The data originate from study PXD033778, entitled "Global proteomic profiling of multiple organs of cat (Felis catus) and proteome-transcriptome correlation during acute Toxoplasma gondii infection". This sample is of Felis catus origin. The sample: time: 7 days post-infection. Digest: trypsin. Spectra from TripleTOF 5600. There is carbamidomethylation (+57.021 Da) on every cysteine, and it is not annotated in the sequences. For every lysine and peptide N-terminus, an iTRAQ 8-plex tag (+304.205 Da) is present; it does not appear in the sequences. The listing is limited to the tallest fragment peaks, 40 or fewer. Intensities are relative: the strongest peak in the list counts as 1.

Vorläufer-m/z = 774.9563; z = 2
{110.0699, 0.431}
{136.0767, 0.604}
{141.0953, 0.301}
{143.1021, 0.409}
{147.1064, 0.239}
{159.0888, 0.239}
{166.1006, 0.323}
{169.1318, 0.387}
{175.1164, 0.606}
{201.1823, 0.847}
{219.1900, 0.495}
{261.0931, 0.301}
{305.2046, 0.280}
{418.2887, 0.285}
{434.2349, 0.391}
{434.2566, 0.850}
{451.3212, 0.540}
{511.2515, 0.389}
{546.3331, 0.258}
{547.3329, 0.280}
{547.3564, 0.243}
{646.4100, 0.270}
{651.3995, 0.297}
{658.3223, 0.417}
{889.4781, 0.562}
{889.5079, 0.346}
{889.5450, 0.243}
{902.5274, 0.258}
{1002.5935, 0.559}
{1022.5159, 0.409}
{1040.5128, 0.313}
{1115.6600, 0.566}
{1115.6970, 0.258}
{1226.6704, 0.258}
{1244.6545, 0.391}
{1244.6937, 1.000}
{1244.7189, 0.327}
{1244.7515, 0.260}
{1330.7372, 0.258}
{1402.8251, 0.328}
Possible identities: {"ELLGWVSTLAR": 0.99}
Modifications: only the fixed ones | Explained intensity: 23% | Bond coverage: 5 of 10 | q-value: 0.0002 | From protein: Microtubule actin crosslinking factor 1 (MACF1, A0ABI8AGN4) | Protein's organism: Felis catus | Precursor neutral mass: 1547.898 Da | Stretches of unproven order: G4-V6, S7-A10
Interpreted peaks: 159.09 (immonium W), 175.12 (y1), 434.26 (b1), 547.33 (b2), 889.48 (y8), 1002.59 (b6), 1115.66 (y10)